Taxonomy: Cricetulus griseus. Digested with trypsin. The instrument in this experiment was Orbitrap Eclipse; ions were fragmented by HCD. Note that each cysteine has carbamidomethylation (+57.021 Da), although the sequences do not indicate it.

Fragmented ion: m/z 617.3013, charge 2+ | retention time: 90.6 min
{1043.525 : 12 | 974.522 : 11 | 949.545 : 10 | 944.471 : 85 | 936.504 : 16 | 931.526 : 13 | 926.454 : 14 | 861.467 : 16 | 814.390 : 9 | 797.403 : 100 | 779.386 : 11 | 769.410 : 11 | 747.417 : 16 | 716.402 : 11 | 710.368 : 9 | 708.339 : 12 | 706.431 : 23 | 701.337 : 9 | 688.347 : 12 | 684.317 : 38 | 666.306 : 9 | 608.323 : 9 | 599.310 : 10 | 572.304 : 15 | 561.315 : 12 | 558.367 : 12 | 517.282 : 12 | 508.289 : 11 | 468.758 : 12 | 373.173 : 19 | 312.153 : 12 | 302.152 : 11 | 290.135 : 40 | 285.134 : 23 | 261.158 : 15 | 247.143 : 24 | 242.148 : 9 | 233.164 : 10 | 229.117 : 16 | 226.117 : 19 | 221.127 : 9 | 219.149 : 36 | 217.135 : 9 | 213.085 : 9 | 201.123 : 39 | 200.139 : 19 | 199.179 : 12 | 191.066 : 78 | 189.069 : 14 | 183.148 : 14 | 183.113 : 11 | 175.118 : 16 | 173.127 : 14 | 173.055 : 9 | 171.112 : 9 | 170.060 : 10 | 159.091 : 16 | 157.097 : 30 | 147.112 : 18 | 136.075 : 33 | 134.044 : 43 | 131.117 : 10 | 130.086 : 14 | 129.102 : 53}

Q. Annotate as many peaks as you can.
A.
ion	m/z
y1	134.04
y2-H2O	173.06
y2	191.07
b2-H2O	226.12
y3	290.14
PDV internal	312.15
b3	373.17
PDVLF internal	572.30
b6-H2O	666.31
b6	684.32
a7	769.41
b7-H2O	779.39
b7	797.40
b8-H2O	926.45
b8	944.47

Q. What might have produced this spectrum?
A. DKEPDVLFVGD
Confidence in the match: firm, 98%

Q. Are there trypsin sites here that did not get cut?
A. n = 1; after K2.